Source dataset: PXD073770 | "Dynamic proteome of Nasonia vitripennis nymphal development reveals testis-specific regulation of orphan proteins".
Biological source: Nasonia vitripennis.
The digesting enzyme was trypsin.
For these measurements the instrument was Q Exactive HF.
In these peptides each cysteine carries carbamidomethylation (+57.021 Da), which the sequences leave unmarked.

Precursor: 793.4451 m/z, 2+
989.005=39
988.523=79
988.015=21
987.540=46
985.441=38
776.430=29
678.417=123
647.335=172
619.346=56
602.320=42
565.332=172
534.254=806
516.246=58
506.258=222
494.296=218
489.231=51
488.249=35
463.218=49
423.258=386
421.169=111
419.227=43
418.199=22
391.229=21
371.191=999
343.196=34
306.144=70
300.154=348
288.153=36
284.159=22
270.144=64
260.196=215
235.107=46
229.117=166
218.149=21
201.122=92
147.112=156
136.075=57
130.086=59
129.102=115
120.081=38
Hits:
- DLIEKQELLSQAAK (good)
Calculated mass: 1584.8723 Da; Precursor error: +2.1 ppm; Matched intensity: 12%; Bonds covered: 4 of 13; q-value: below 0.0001; Residues the ladder does not order: D1-L2, I3-K5, Q6-A12
Ions assigned:
mz,ion
129.10,y1-H2O
130.09,y1-NH3
147.11,y1
201.12,a2
218.15,y2
229.12,b2
987.54,y9